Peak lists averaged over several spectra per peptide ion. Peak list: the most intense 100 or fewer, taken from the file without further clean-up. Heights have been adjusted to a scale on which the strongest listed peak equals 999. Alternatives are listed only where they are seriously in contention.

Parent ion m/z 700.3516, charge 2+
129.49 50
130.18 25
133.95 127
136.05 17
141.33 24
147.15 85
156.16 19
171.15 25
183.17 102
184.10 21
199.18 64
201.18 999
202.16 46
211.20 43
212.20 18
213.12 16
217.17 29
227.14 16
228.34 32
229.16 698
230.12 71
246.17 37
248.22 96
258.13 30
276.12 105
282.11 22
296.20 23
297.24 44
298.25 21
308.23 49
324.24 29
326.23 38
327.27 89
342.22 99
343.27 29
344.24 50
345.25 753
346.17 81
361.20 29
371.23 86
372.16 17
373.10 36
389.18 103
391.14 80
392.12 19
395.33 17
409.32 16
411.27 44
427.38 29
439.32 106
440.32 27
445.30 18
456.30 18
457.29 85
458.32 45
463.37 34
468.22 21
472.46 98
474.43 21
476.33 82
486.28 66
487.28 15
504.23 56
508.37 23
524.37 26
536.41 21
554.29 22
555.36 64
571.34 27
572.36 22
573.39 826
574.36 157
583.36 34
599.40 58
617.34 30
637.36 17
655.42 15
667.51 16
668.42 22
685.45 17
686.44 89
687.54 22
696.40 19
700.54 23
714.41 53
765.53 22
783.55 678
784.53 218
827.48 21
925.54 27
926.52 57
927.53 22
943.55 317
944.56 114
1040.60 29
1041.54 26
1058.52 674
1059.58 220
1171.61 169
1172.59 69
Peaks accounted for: y1+ (147.15) | y2+ (248.22) | y3+ (345.25) | y4+ (476.33) | y5+ (573.39) | y6+ (686.44) | y7+ (783.55) | y8+ (943.55) | y8++ (472.46) | y9+ (1058.52) | y10+ (1171.61) | b2+ (229.16) | b3+ (342.22) | b4+ (457.29) | b5+ (617.34) | b6+ (714.41) | b7+ (827.48) | y1-NH3+ (130.18) | y3-H2O+ (327.27) | y5-H2O+ (555.36) | y6-H2O+ (668.42) | y7-H2O+ (765.53) | y8-H2O+ (925.54) | y8-NH3+ (926.52) | y9-H2O+ (1040.60) | b2-H2O+ (211.20) | b3-H2O+ (324.24) | b4-H2O+ (439.32) | b5-H2O+ (599.40) | a2+ (201.18) | b4-H2O+ M+1 (440.32) | y5+ M+1 (574.36) | y6+ M+1 (687.54) | y7+ M+1 (784.53) | y8-NH3+ M+1 (927.53) | y8+ M+1 (944.56) | y9+ M+1 (1059.58) | y10+ M+1 (1172.59)
First choice: DLIDC(cam)PLPMPTK [secure]
Mods: carbamidomethylation on C5
Chemical formula: C61H102N14O19S2
Matched intensity: 76%
Bond coverage: 10 of 11

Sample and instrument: Material from Zea mays was analysed. MS2 fragmentation method: HCD. Fragment tolerance: 0.5 m/z.